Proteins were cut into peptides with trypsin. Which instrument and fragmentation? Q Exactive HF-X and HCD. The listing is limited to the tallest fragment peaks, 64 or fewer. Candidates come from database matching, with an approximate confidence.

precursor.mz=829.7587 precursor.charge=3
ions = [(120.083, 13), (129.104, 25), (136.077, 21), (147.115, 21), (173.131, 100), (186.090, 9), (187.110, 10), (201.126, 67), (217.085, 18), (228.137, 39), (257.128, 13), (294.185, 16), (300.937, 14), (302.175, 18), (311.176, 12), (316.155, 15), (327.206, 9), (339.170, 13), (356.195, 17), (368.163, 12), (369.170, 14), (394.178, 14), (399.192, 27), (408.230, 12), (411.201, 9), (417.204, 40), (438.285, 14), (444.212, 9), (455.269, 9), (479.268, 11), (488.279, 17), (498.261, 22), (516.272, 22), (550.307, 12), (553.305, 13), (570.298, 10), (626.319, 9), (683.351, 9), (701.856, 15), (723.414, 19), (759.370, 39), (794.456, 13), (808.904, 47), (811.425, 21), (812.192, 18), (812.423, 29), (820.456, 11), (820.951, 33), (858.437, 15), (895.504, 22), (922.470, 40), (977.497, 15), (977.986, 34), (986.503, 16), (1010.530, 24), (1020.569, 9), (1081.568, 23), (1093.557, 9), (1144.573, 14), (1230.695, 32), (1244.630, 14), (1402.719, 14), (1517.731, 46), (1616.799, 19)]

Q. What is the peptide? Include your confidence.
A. SLTDVQGAVVN[Deamidated]GTYADTAGLDYKK (firm, 99%)

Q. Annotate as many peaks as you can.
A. 173.131 [a2], 201.126 [b2], 808.904 [y15 2+], 1517.731 [y14], 922.470 [y18 2+], 417.204 [b4], 759.370 [y14 2+], 228.137 [internal-VQ], 977.986 [y19-NH3 2+], 399.192 [b4-H2O], 129.104 [y1-H2O], 1010.530 [y9], 1081.568 [y10], 498.261 [b5-H2O], 516.272 [b5], 895.504 [y8], 136.077 [Imm-Y], 147.115 [y1], 723.414 [y6], 1616.799 [y15], 217.085 [internal-TD], 302.175 [b3], 356.195 [internal-VQGA], 488.279 [a5], 986.503 [y19 2+], 316.155 [internal-TDV], 701.856 [y13 2+], 858.437 [y16 2+], 977.497 [y19-H2O 2+], 1244.630 [y11], 553.305 [y4], 794.456 [y7], 257.128 [internal-QGA], 683.351 [b7-H2O], 327.206 [internal-GAVV], 1093.557 [y21 2+], 444.212 [internal-TDVQ], 186.090 [internal-QG], 626.319 [b6-H2O]

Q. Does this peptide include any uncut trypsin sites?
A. Missed cleavages: 1; C-terminal to K23.

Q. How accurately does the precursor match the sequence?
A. theoretical_mz=829.7465; error=+14.7 ppm.